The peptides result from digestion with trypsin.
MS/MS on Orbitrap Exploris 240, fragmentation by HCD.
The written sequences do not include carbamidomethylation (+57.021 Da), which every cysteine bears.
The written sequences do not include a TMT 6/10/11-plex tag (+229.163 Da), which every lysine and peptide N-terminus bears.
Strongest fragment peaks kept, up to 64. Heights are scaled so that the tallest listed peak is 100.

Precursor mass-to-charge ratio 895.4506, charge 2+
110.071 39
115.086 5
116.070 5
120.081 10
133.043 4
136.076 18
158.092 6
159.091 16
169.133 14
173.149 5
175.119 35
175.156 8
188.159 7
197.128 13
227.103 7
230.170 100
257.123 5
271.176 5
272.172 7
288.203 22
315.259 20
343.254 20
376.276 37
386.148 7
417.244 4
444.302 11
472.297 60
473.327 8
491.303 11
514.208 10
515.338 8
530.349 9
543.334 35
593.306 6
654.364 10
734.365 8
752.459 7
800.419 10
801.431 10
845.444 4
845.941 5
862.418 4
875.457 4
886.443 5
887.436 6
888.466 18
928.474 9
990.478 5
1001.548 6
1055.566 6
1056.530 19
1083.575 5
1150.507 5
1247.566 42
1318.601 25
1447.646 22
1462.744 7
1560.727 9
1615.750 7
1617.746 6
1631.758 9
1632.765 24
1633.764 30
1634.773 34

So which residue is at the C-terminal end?
Arginine (R).

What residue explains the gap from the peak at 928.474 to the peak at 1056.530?
Measured gap 128.056 versus residue mass 128.059: a match to glutamine (Q).

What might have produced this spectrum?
{"LEAPCQQWMELR": 0.99}

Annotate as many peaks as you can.
133.04 immonium C(cam); 158.09 y(1)-NH3; 159.09 immonium W; 175.12 y(1); 230.17 whole tag; 257.12 int QQ; 271.18 y(2)-NH3; 288.20 y(2); 315.26 a(1); 343.25 b(1); 386.15 int PCQ; 417.24 y(3); 444.30 a(2); 472.30 b(2); 514.21 int PCQQ; 515.34 a(3); 543.33 b(3); 734.37 y(5); 800.42 b(5); 862.42 y(6); 886.44 precursor-H2O^2+; 928.47 b(6); 990.48 y(7); 1056.53 b(7); 1150.51 y(8); 1247.57 y(9); 1318.60 y(10); 1447.65 y(11)

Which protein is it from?
5-hydroxyisourate hydrolase (Urah, Q9CRB3), residues 31 to 42.